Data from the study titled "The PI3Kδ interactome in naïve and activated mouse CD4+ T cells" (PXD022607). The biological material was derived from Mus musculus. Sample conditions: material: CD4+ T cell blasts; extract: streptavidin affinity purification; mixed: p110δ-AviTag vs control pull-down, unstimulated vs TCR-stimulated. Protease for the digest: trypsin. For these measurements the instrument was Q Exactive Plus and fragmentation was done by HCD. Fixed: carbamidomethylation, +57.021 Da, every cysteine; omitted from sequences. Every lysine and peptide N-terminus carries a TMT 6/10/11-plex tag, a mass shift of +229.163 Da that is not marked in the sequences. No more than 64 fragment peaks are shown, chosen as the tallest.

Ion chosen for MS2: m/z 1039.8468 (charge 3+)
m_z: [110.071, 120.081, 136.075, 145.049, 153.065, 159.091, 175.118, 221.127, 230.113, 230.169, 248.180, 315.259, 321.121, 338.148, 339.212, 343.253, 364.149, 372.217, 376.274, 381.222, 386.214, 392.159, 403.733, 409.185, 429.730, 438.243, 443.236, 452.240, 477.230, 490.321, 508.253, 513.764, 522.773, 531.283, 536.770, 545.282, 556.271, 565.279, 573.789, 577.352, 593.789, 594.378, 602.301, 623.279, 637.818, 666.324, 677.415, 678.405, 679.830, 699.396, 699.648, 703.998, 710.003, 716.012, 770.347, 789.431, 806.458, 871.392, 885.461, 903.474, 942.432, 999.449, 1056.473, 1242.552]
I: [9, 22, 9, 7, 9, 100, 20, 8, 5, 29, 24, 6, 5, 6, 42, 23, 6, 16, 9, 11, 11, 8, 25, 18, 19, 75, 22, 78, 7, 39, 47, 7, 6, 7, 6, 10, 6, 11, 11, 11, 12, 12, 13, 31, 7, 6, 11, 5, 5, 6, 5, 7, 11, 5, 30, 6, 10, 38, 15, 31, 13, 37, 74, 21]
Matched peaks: nothing assigned
Putative peptide: unidentified